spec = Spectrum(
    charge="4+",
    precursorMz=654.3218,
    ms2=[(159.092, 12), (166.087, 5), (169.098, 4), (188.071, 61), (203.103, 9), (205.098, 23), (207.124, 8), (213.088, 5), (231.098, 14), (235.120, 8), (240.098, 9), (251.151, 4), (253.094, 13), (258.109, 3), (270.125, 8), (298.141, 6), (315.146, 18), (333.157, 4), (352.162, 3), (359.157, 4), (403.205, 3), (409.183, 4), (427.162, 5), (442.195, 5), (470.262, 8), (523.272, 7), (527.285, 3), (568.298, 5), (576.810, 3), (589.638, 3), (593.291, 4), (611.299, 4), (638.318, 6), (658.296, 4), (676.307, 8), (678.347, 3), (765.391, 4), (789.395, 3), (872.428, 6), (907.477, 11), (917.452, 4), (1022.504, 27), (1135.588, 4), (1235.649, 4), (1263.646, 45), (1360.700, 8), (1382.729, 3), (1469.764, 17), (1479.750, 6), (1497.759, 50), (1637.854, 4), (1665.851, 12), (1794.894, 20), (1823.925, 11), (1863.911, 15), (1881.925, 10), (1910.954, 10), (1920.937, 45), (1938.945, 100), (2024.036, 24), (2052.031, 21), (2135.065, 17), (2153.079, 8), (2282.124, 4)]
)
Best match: DHVRKEAADLQPHPAESGITEQW
P(correct): 0.99
Modifications: none
Chemical formula: C113H172N34O38
Calculated monoisotopic mass: 2613.2572 Da
Mass error: +0.4 ppm
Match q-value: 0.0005
Organism: Caenorhabditis elegans
Neutral mass: 2613.258 Da
Annotation:
y1 +W	205.10
y2 +Q	333.16
b2 +DH	253.09
b3 +V	352.16
b8	907.48
b9 +D	1022.50
b10 +L	1135.59
b10++	568.30
b11 +Q	1263.65
b12 +P	1360.70
b13 +H	1497.76
b15 +PA	1665.85
b16 +E	1794.89
b17 +S	1881.93
b18 +G	1938.95
b19 +I	2052.03
b20 +T	2153.08
b21 +E	2282.12
y2-H2O	315.15
b13-H2O	1479.75
b14-NH3++	789.40
b17-H2O	1863.91
b18-H2O	1920.94
b20-H2O	2135.07
a11	1235.65
a13	1469.76
a15	1637.85
a18	1910.95
a19	2024.04
internal-PA	169.10
internal-TE-CO	203.10
internal-PH-CO	207.12
internal-TE-H2O	213.09
internal-TE	231.10
internal-PH	235.12
internal-EQ-H2O	240.10
internal-EQ	258.11
internal-PAE	298.14
internal-TEQ	359.16
internal-PAESG	442.20
Imm-W	159.09

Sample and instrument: Material from Caenorhabditis elegans was analysed. The sample: strain: syp-4::ha(ie29); gfp::cosa-1(meIs8); genotype: HA-tagged SYP-4, GFP-tagged COSA-1; material: meiotic nuclei from germline; time: young adult (48 hours after L1); medium: peptone-enriched nematode growth medium with E. coli OP50; treatment: bait: anti-HA antibody (SYP-4::HA); extract: anti-HA immunoprecipitation, in-gel digestion. The peptides come from proteins digested with chymotrypsin.